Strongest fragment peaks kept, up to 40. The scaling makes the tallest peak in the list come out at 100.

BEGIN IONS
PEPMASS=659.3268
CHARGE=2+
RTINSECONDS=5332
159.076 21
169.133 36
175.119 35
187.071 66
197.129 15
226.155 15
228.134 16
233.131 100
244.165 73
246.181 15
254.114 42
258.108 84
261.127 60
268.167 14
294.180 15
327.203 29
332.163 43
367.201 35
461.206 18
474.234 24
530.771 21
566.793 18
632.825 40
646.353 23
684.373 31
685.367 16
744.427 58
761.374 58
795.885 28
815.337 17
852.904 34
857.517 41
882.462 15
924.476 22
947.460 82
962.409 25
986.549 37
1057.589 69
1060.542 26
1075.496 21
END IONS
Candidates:
* DAALWDEVKDR [0.99]
Elemental formula: C57H88N16O20
Precursor mass error: +2.3 ppm
Cleavages seen: 6 of 10
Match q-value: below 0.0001
Measured neutral mass: 1316.639 Da
Order not fixed by the main ion series: D1-A2, E7-D10
Peaks accounted for: 159.076 [a2], 175.119 [y1], 187.071 [b2], 258.108 [b3], 474.234 [y7++], 530.771 [y8++], 646.353 [y5], 761.374 [y6], 947.460 [y7], 1060.542 [y8]
Further peaks fit a co-eluting peptide: M[Oxidation]LAELGENVVVK [z=2] - 246.181 [y2], 261.127 [b2], 332.163 [b3], 461.206 [b4], 744.427 [y7], 986.549 [y9], 1057.589 [y10]

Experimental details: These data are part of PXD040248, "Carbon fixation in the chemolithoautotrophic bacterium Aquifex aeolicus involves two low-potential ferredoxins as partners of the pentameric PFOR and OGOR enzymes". Species sampled: Aquifex aeolicus. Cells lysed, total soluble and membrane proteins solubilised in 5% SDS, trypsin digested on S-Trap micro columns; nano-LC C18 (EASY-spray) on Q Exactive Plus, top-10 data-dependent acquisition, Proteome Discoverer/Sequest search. Sample conditions: strain: VF5; material: cells; medium: SME mineral medium with thiosulfate under H2/CO2; time: late exponential phase; extract: total protein extract (5% SDS), S-Trap digestion. The protease here was trypsin. Fragmentation = HCD.